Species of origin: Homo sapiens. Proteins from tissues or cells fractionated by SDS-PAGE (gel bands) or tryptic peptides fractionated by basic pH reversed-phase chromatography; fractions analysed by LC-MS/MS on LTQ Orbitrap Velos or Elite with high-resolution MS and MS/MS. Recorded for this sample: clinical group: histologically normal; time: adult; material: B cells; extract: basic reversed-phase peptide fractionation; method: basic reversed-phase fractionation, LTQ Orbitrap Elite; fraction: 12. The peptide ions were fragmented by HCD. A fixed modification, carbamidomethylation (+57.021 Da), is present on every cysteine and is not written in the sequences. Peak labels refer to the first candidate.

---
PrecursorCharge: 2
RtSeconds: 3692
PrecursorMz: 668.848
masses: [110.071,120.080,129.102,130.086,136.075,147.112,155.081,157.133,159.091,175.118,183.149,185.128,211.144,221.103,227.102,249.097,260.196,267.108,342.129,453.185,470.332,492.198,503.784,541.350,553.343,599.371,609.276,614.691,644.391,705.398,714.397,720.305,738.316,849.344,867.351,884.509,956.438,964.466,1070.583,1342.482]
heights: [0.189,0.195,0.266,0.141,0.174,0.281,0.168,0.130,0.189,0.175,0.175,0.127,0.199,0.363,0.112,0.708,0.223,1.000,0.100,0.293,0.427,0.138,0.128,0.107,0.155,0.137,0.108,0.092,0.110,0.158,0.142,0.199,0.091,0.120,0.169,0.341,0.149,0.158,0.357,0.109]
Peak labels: 110.071 -> imm. H; 129.102 -> y1-H2O; 130.086 -> y1-NH3; 147.112 -> y1; 159.091 -> imm. W; 183.149 -> int. PL-CO; 211.144 -> int. PL; 227.102 -> int. Q[Deamidated]P; 249.097 -> b2-H2O; 260.196 -> y2; 267.108 -> b2; 342.129 -> int. DQ[Deamidated]P; 453.185 -> b3; 470.332 -> y4; 492.198 -> b4-H2O; 599.371 -> y5; 714.397 -> y6; 720.305 -> b6-H2O; 738.316 -> b6; 849.344 -> b7-H2O; 867.351 -> b7; 884.509 -> y8; 1070.583 -> y9
Likeliest peptide: EHWGLDQ[Deamidated]PLLK
ID confidence: 99%
Modifications: deamidation on Q7 | Theoretical neutral mass: 1335.6823 Da | Cleavages seen: 7 of 10 | Protein: HLA class II histocompatibility antigen, DP alpha 1 chain (HLA-DPA1, P20036) | Species: Homo sapiens | Residues the ladder does not order: E1-H2, G4-L5, P8-L9